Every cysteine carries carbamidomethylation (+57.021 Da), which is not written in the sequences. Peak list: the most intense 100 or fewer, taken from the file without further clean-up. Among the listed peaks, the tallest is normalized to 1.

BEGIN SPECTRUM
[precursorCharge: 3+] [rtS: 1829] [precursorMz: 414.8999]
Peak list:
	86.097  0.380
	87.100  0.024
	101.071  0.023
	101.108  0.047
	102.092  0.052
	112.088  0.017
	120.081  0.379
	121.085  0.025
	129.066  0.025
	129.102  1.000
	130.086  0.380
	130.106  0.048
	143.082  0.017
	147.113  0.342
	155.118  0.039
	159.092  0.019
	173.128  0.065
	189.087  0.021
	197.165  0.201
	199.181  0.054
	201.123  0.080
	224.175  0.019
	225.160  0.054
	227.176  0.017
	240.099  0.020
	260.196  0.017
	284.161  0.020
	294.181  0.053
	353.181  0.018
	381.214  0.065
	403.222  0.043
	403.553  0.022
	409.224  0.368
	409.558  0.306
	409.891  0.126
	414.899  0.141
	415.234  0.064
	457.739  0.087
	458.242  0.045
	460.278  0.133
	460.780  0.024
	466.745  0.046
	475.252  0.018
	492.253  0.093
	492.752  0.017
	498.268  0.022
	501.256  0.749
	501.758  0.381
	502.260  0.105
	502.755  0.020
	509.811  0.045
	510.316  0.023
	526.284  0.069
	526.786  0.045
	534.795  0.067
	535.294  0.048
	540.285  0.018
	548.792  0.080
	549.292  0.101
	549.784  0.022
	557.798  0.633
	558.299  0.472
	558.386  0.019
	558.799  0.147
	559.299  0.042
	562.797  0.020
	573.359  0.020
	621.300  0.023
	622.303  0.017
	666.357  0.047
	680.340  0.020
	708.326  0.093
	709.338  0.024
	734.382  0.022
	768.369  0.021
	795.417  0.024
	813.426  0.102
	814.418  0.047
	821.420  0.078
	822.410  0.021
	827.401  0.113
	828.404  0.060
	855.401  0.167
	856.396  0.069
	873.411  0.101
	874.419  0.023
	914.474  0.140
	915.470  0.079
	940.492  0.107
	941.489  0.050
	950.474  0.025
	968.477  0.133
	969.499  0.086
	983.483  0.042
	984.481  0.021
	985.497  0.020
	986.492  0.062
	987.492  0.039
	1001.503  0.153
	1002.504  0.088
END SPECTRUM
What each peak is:
| m/z | ion |
|---|---|
| 147.113 | y1 +K |
| 294.181 | y2 +F |
| 381.214 | y3 +S |
| 666.357 | y5 +RE |
| 813.426 | y6 +F |
| 914.474 | y7 +T |
| 457.739 | y7²⁺ |
| 1001.503 | y8 +S |
| 501.256 | y8²⁺ |
| 557.798 | y9²⁺ +L |
| 548.792 | b9²⁺ |
| 129.102 | y1-H2O |
| 130.086 | y1-NH3 |
| 795.417 | y6-H2O |
| 224.175 | b2-H2O |
| 225.160 | b2-NH3 |
| 466.745 | b8-NH3²⁺ |
| 540.285 | b9-NH3²⁺ |
| 101.108 | a1 |
| 409.224 | prec-NH3³⁺ |
| 414.899 | prec³⁺ |
| 173.128 | internal LS-CO |
| 189.087 | internal ST |
| 201.123 | internal LS |
| 492.253 | internal STFR |
| 86.097 | immonium L/I |
| 112.088 | immonium R-NH3 |
| 120.081 | immonium F |
| 87.100 | immonium L/I 13C |
| 121.085 | immonium F 13C |
| 130.106 | y1-H2O 13C |
| 409.558 | prec-NH3³⁺ 13C |
| 409.891 | prec-NH3³⁺ 13C2 |
| 415.234 | prec³⁺ 13C |
| 458.242 | y7²⁺ 13C |
| 501.758 | y8²⁺ 13C |
| 502.260 | y8²⁺ 13C2 |
| 549.292 | b9²⁺ 13C |
| 558.299 | y9²⁺ 13C |
| 558.799 | y9²⁺ 13C2 |
| 559.299 | y9²⁺ 13C3 |
| 915.470 | y7 13C |
| 1002.504 | y8 13C |
Best hit: KLSTFRESFK
Estimated confidence: confident
Also possible: none
Chemical formula: C57H91N15O16
Calculated mass: 1241.6768 Da
Precursor error: +0.8 ppm
Intensity explained: 74%
Bonds covered: 8 of 9
Species: Homo sapiens
Neutral mass: 1241.678 Da
Residues the ladder does not order: R6-E7

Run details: The analysed material came from Homo sapiens. Recorded for this sample: strain: U2OS; treatment: untreated; time: 0 h; extract: His10-SUMO-2 conjugate purification (denaturing). Digest: trypsin. Peptides were fragmented with HCD.